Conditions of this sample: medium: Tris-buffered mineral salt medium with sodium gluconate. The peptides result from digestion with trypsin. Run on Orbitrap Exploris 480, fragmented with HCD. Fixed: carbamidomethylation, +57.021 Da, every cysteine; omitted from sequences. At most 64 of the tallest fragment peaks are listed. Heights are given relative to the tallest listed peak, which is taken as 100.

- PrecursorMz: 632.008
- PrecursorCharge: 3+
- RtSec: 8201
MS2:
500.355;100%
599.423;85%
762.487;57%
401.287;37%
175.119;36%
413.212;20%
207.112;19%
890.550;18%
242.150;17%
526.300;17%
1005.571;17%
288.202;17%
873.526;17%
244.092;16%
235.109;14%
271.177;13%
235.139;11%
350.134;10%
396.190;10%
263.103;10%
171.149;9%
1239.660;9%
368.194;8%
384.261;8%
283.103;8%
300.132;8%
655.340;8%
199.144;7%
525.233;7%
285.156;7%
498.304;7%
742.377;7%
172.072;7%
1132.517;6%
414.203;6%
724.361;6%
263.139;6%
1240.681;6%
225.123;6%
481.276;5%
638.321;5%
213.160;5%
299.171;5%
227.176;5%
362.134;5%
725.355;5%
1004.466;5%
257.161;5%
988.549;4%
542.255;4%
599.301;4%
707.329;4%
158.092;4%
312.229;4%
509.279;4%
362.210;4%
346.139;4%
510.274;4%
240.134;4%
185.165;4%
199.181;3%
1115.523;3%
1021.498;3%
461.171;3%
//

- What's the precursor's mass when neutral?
  The expression (m/z − 1.00728) × 3 evaluates to 1893.002 Da.

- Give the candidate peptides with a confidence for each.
  LQGNIESFDQYVVLLR (confidence 99%)

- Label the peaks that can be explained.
  158.09 = y1-NH3; 171.15 = int. VV-CO; 172.07 = int. GN; 175.12 = y1; 185.17 = int. VL-CO; 199.14 = int. VV; 199.18 = int. LL-CO; 207.11 = int. SF-CO; 213.16 = int. VL; 225.12 = b2-NH3; 227.18 = int. LL; 235.11 = int. SF; 242.15 = b2; 244.09 = int. DQ; 263.10 = int. FD; 263.14 = int. YV; 271.18 = a3; 285.16 = int. GNI; 288.20 = y2; 299.17 = b3; 300.13 = int. QGN; 312.23 = int. VVL; 350.13 = int. SFD; 384.26 = y3-NH3; 396.19 = b4-NH3; 401.29 = y3; 413.21 = b4; 498.30 = a5; 500.36 = y4; 526.30 = b5; 599.42 = y5; 655.34 = b6; 724.36 = b7-H2O; 742.38 = b7; 762.49 = y6; 873.53 = y7-NH3; 890.55 = y7; 988.55 = y8-NH3; 1004.47 = b9; 1005.57 = y8; 1132.52 = b10; 1239.66 = y10